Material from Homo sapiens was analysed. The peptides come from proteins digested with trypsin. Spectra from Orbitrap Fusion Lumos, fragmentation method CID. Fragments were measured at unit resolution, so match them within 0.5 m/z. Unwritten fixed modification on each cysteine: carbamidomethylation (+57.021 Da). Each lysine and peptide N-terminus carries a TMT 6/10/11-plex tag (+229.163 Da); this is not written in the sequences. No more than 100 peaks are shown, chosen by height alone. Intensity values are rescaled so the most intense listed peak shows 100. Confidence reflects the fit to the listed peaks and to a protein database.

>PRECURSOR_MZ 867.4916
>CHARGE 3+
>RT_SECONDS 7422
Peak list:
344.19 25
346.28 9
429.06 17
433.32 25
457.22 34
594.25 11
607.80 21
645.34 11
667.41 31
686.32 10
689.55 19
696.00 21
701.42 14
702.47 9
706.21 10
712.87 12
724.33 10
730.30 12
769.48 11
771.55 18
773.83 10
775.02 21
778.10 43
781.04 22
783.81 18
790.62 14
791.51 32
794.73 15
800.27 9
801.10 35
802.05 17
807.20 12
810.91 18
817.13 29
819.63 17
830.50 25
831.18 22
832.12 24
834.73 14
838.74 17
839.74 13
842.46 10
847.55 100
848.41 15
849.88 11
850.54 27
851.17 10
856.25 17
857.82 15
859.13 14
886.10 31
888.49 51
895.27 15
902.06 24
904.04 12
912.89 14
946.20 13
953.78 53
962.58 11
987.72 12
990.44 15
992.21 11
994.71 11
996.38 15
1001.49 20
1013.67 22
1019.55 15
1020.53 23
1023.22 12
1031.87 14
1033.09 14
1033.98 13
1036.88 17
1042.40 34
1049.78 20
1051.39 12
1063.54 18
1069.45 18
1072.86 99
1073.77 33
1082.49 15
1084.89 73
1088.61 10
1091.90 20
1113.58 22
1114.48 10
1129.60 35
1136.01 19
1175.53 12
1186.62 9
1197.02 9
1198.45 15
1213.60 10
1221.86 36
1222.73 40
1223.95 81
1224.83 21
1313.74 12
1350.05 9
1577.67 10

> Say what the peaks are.
y2 433.32, y3 790.62, y4 953.78, y6 1213.60, y9 2+ 778.10, y10 2+ 842.46, y11 2+ 886.10, y14 2+ 1072.86, y15 2+ 1129.60, b1 344.19, b2 457.22, b4 667.41, b5 830.50, b8 1175.53, b14 2+ 1084.89, b15 2+ 1113.58, b9 2+ or y12 3+ 645.34

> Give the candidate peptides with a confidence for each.
NLPIYSEEIVEMYKGK (firm)

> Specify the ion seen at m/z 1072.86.
m/z 1072.86 is due to y14 2+, that is, the last 14 residues (PIYSEEIVEMYKGK), charge 2+.